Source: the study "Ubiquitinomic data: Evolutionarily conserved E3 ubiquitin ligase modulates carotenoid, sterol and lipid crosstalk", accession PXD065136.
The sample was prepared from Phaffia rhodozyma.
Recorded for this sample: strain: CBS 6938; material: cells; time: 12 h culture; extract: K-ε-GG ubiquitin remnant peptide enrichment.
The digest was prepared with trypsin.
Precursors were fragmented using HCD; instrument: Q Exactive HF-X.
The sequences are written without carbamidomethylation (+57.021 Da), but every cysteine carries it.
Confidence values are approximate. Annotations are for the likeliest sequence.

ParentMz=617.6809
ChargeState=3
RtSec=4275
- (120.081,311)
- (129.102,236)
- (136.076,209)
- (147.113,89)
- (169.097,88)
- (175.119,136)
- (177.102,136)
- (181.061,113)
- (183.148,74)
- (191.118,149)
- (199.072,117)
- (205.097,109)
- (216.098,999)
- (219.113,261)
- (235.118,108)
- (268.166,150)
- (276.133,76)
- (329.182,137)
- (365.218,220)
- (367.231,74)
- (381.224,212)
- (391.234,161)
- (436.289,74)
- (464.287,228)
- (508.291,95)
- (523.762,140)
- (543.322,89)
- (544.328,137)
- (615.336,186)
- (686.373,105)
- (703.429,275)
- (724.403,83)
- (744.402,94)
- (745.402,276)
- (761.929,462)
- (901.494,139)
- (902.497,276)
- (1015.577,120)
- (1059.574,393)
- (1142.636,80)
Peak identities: 216.098: b2+, 761.929: y14++, 1059.574: y9+, 129.102: y1-H2O+, 464.287: int PPAVV, 365.218: int PPAV, 381.224: y3+, 136.076: immonium Y, 615.336: y5+, 268.166: int PAV, 191.118: y3++, 329.182: b3+, 199.072: b2-NH3+, 235.118: int PH, 686.373: y6+, 508.291: y14+++, 147.113: y1+, 169.097: int PA, 367.231: int PAVV
Ranking:
  SQLPPAVVPYLAPHPHK, probability 0.90
Formula: C88H135N23O21; Precursor mass error: +0.3 ppm; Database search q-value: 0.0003; Protein's organism: Phaffia rhodozyma